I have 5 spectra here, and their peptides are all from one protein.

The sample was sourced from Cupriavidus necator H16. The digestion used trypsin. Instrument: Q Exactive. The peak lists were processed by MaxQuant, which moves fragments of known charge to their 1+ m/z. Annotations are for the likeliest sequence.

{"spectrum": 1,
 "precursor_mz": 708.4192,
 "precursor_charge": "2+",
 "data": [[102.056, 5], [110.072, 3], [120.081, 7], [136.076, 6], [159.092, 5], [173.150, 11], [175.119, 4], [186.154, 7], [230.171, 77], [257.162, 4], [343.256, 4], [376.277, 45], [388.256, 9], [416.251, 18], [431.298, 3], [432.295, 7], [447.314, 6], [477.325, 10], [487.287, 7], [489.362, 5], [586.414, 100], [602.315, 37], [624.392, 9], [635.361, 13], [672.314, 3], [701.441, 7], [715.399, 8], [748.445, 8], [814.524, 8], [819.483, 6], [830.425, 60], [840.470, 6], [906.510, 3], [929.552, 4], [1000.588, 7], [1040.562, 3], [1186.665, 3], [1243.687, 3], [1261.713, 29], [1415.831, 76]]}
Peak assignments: 159.092 W immonium; 230.171 cleaved tag; 376.277 y1; 388.256 a1; 416.251 b1; 487.287 b2; 489.362 y2; 586.414 y3; 602.315 b3; 701.441 y4; 715.399 b4; 814.524 y5; 830.425 b5; 929.552 y6; 1000.588 y7; 1040.562 b7; 1415.831 prec
Interpretation: [+229.1629]-WADLDPLK[+229.1629]
Match confidence: secure, 99%
Also possible: none

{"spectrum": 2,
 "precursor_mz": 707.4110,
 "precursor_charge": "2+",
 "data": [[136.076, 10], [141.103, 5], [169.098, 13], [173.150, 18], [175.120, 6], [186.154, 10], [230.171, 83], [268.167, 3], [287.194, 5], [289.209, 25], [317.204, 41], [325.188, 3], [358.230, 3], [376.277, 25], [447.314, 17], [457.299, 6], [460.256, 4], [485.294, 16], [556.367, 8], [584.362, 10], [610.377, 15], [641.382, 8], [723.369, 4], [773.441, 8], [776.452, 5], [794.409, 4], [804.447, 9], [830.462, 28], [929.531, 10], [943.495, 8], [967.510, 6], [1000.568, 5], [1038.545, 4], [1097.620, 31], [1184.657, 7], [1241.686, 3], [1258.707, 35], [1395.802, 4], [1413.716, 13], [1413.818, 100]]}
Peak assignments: 136.076 Y immonium; 141.103 internal-PA-CO; 169.098 internal-PA; 230.171 cleaved tag; 268.167 internal-PAV; 289.209 a1; 317.204 b1; 325.188 internal-PAVG; 376.277 y1; 447.314 y2; 457.299 a3; 485.294 b3; 556.367 a4; 584.362 b4; 610.377 y3; 641.382 b5; 773.441 y4; 776.452 a6; 804.447 b6; 830.462 y5; 929.531 y6; 967.510 b7; 1000.568 y7; 1038.545 b8; 1097.620 y8; 1413.818 prec
Interpretation: [+229.1629]-SPAVGYYAK[+229.1629]
Match confidence: secure, 99%
Also possible: none

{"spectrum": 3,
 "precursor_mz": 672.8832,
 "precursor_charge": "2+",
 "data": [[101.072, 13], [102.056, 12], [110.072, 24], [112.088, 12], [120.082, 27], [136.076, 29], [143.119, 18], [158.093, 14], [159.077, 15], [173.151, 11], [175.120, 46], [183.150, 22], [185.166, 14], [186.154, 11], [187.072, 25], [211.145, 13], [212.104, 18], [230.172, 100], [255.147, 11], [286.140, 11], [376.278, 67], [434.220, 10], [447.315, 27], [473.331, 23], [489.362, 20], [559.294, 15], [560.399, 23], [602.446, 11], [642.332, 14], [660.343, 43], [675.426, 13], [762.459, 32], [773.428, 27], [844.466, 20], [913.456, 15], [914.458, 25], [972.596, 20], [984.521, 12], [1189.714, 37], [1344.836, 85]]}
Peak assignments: 159.077 a2; 187.072 b2; 230.172 cleaved tag; 286.140 b3; 376.278 y1; 447.315 y2; 560.399 y3; 675.426 y4; 762.459 y5; 972.596 y7
Interpretation: DAVSPLSDLAK[+229.1629]
Match confidence: secure, 99%
Also possible: none

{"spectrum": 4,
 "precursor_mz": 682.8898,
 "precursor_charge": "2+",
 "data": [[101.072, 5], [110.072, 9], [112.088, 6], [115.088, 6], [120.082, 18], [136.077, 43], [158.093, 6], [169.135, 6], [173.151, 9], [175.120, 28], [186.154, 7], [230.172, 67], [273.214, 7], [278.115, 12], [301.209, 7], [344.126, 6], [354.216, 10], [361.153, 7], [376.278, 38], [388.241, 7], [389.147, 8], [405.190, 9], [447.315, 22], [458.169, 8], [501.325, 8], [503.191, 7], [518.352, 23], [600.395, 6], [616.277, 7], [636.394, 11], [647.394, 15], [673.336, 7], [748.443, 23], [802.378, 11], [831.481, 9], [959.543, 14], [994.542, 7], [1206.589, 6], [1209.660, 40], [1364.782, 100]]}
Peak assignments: 112.088 R-NH3 immonium; 136.077 Y immonium; 158.093 y1-NH3; 175.120 y1; 230.172 cleaved tag; 273.214 a1; 301.209 b1; 354.216 y3-NH3; 388.241 b2; 501.325 b3; 600.395 b4; 831.481 b7; 959.543 y9-H2O; 994.542 b8; 1364.782 prec
Interpretation: [+229.1629]-ASLVSSGYPVR
Match confidence: secure, 99%
Also possible: none

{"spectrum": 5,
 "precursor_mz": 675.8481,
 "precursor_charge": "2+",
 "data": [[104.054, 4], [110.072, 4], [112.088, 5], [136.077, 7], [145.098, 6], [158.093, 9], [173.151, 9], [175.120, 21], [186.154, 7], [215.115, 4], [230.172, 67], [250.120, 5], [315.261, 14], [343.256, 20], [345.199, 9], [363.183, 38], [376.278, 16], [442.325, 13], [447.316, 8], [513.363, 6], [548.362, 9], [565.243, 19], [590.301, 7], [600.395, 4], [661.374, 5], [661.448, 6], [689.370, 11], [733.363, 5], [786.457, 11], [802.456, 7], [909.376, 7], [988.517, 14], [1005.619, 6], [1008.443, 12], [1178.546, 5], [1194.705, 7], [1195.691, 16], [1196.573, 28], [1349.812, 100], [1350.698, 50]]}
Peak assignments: 104.054 M immonium; 112.088 R-NH3 immonium; 158.093 y1-NH3; 175.120 y1; 215.115 y2-NH3; 230.172 cleaved tag; 315.261 a1; 343.256 b1; 363.183 y3; 442.325 b2; 513.363 b3; 565.243 y5; 600.395 b4; 786.457 b6; 909.376 y9; 988.517 b8; 1008.443 y10; 1350.698 prec
Interpretation: [+229.1629]-IVASADSDMGR
Match confidence: secure, 99%
Also possible: none

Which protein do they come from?
2-oxoglutarate dehydrogenase E1 component (odhA, Q59106).

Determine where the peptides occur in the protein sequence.
IVASADSDMGR (79-89), WADLDPLK (108-115), ASLVSSGYPVR (608-618), DAVSPLSDLAK (796-806), SPAVGYYAK (919-927).

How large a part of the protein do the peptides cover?
Of 950 residues, they cover 50 (5%).